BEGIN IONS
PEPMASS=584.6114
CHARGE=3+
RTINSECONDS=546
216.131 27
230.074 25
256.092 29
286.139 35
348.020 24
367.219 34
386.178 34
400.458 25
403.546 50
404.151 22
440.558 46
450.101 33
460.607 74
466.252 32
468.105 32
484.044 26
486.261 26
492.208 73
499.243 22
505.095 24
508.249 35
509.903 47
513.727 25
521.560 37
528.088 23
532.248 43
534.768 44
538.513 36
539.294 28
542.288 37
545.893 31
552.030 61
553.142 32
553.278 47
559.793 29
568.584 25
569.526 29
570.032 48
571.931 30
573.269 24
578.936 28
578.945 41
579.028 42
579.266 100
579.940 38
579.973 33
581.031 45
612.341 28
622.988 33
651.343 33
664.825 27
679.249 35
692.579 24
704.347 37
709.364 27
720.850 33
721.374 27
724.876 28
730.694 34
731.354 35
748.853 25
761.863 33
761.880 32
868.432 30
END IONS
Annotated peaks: y7 = 709.364, y14++ = 761.880, b3 = 230.074, b7++ = 386.178, b12++ = 579.266, b10-NH3++ = 513.727, b15-NH3++ = 748.853, precursor-NH3+++ = 578.936
Top hit: GGDFTRHNGTGGRSIYG
Assignment confidence: strong
Runners-up: none
Modifications: none
Chemical formula: C73H110N26O25
Calculated monoisotopic mass: 1750.8135 Da
Error: -0.7 ppm
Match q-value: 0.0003
Protein match: Peptidyl-prolyl cis-trans isomerase A (Ppia, P17742)
Residues: 64-80
Taxon: Mus musculus
Order taken from the database: G1-D3, F4-H7, N8-T10, R13-G17

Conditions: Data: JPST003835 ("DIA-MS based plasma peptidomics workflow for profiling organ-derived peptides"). The sample was prepared from Mus musculus. Sample conditions: material: pancreas; extract: endogenous peptide extract. Protease: none. Tandem mass spectra were obtained on timsTOF HT.